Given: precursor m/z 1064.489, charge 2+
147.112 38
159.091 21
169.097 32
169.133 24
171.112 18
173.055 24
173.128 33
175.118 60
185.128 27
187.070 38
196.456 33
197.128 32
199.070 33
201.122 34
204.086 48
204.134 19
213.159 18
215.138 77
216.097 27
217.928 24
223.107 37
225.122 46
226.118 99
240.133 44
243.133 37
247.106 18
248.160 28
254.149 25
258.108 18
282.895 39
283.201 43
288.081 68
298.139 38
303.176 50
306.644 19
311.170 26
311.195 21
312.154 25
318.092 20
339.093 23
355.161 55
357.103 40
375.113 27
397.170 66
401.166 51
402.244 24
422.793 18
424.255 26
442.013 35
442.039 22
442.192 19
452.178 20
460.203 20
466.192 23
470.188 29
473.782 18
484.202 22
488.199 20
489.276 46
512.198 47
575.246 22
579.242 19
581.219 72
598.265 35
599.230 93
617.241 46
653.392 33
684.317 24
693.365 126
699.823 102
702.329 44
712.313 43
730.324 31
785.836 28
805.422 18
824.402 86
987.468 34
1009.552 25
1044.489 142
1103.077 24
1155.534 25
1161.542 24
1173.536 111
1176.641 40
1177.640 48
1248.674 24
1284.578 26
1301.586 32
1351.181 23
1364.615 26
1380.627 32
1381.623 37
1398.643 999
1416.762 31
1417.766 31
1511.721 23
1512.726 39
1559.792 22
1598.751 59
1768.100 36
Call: ELGDDSLPQEGYMGFSVGAR
Chance of being right: 99%
Modifications: none; Elemental formula: C91H138N24O33S; Calculated monoisotopic mass: 2126.9579 Da; Intensity explained: 64%; Protein: Ankyrin 3 (ANK3, A0A671XW42)
Ion assignments: 171.112 [int. LG], 173.055 [int. GD], 173.128 [int. SL-28], 175.118 [y1], 187.070 [int. EG], 201.122 [int. SL], 215.138 [a2], 225.122 [b2-18], 226.118 [int. PQ], 243.133 [b2], 258.108 [int. QE], 288.081 [int. GDD], 303.176 [y3], 318.092 [int. DDS], 355.161 [int. PQE], 375.113 [int. GDDS], 397.170 [b4-18], 401.166 [int. LGDD], 402.244 [y4], 489.276 [y5], 512.198 [b5-18], 575.246 [int. PQEGY], 599.230 [b6-18], 617.241 [b6], 693.365 [y7], 699.823 [y13^2+], 702.329 [a7], 712.313 [b7-18], 730.324 [b7], 824.402 [y8], 987.468 [y9], 1044.489 [y10], 1173.536 [y11], 1301.586 [y12], 1380.627 [y13-18], 1381.623 [y13-17], 1398.643 [y13], 1511.721 [y14], 1512.726 [y14 13C], 1598.751 [y15]

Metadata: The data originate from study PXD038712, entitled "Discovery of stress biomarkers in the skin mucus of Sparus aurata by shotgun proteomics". Taxonomy: Sparus aurata. Recorded for this sample: material: skin mucus; treatment: hypoxia. Enzymatic digestion was performed using trypsin. Tandem mass spectra were obtained on Q Exactive.